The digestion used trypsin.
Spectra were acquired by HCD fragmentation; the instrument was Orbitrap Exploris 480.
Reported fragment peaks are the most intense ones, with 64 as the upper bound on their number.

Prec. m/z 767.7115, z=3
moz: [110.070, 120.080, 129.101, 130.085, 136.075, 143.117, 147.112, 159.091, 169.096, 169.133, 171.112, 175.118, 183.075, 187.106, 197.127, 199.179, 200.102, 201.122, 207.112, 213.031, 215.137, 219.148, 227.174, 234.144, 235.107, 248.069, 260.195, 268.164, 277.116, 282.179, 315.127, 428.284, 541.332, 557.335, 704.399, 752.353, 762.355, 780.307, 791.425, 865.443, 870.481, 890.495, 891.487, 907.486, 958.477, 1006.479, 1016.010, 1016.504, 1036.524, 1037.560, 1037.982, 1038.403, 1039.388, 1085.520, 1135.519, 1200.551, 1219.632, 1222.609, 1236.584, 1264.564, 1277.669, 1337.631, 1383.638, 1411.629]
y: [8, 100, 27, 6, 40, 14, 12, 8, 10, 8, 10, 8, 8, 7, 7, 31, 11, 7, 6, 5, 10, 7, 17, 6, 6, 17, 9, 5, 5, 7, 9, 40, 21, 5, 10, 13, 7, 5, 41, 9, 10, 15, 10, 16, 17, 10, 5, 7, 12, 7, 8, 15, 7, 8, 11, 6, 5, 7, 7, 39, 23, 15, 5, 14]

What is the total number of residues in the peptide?
Number of residues: 19.

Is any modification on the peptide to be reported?
No, none.

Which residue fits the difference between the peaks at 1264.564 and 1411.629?
The gap equals 147.065 and corresponds to phenylalanine (F), which has a residue mass of 147.068.

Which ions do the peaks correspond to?
120.080 is imm. F, 129.101 is y1-H2O+, 130.085 is y1-NH3+, 136.075 is imm. Y, 147.112 is y1+, 169.096 is int. PA, 187.106 is int. VS, 199.179 is a2+, 207.112 is int. SF-CO, 227.174 is b2+, 235.107 is int. SF, 260.195 is y2+, 277.116 is int. EF, 282.179 is int. PAL, 428.284 is y4+, 704.399 is y6+, 791.425 is y7+, 890.495 is y8+, 1006.479 is b8+, 1037.560 is y9+, 1037.982 is y17++, 1085.520 is y18-H2O++, 1135.519 is b9+, 1264.564 is b10+, 1383.638 is a11+, 1411.629 is b11+

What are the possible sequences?
ILYDRTEDEEFVSFEPALK
Chance of being right: 0.99

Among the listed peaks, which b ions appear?
b2, b8, b9, b10 and b11.

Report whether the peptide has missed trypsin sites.
The missed-cleavage count is 1, with no cut after R5.